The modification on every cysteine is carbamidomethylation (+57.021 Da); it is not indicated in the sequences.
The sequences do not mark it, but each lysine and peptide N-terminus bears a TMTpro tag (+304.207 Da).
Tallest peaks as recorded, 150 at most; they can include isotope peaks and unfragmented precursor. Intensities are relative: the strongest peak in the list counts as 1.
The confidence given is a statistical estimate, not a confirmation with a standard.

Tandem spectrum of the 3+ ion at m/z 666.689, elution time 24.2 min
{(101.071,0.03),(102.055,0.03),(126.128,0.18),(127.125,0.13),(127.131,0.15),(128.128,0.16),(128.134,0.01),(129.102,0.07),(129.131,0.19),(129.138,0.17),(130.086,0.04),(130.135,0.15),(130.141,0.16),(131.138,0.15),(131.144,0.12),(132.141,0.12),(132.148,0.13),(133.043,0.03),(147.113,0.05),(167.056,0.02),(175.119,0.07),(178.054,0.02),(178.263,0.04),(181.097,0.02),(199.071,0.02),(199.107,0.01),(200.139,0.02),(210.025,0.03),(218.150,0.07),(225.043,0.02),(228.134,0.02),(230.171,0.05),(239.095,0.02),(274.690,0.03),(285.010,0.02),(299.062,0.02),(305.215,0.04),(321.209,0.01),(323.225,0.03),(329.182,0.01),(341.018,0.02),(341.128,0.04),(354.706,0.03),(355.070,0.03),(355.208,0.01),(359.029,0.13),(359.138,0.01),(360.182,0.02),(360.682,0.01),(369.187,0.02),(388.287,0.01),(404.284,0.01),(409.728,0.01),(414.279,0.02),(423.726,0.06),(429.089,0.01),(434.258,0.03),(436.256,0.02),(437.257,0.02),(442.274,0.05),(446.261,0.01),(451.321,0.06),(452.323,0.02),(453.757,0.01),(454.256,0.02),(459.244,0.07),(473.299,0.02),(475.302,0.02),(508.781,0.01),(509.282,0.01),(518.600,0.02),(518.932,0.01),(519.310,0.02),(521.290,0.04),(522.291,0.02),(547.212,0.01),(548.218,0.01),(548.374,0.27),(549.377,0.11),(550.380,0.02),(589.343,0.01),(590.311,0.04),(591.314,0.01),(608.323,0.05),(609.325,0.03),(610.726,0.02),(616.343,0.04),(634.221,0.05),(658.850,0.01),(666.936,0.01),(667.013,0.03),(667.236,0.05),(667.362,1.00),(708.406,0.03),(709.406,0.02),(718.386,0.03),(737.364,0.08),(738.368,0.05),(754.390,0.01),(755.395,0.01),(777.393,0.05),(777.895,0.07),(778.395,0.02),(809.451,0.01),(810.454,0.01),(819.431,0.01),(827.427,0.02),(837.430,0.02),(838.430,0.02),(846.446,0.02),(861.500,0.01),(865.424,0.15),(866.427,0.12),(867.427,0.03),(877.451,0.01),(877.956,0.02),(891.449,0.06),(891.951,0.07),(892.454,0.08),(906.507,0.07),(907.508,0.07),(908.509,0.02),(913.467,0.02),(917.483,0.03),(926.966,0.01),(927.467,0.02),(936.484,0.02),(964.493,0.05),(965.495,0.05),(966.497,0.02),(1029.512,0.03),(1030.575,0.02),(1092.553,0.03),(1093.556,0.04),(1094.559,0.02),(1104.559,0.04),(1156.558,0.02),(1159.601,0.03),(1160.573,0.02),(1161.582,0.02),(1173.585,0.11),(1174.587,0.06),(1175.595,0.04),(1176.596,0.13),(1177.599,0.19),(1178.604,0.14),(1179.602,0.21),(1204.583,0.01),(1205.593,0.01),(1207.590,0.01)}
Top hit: ESSEQVQPTCPK - high, 99%
Backbone bonds with an ion: 11 of 11; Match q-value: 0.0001; Taxon: Mus musculus; Precursor neutral mass: 1997.045 Da; Order not fixed by the main ion series: none
Annotated peaks:
y2 548.37
tag reporter 129.13
tag reporter 126.13
tag reporter 129.14
tag reporter 128.13
tag reporter 130.14
tag reporter 130.14
tag reporter 127.13
tag reporter 131.14
b5 865.42
tag reporter 132.15
tag reporter 127.13
tag reporter 131.14
b5 13C 866.43
tag reporter 132.14
y2 13C 549.38
b4 737.36
y5 13C 907.51
y5 906.51
y1 451.32
b6 13C 965.50
b3 608.32
b4 13C 738.37
b6 964.49
b3-H2O 590.31
b2 521.29
intact tag 305.22
int. PTC-H2O 341.13
b5 13C2 867.43
y3 708.41
imm. Q 101.07
b1 434.26
imm. C(cam) 133.04
y2++ 274.69
b7 1092.55
b3 13C 609.33
imm. E 102.06
y3++ 354.71
y2 13C2 550.38
y5 13C2 908.51
a5 837.43
b2 13C 522.29
a5 13C 838.43
y3 13C 709.41
y1 13C 452.32
b6 13C2 966.50
y5++ 453.76
y6-H2O++ 13C 509.28
b3-H2O 13C 591.31
tag reporter 128.13
y6-H2O++ 508.78
int. PTC 359.14
y3++ 13C 355.21
y4 809.45

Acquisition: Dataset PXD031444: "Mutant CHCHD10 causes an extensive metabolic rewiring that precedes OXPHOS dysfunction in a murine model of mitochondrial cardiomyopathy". The sample was sourced from Mus musculus. The sample: material: heart. The peptides come from proteins digested with trypsin. Instrument and fragmentation method: Orbitrap Fusion Lumos, HCD.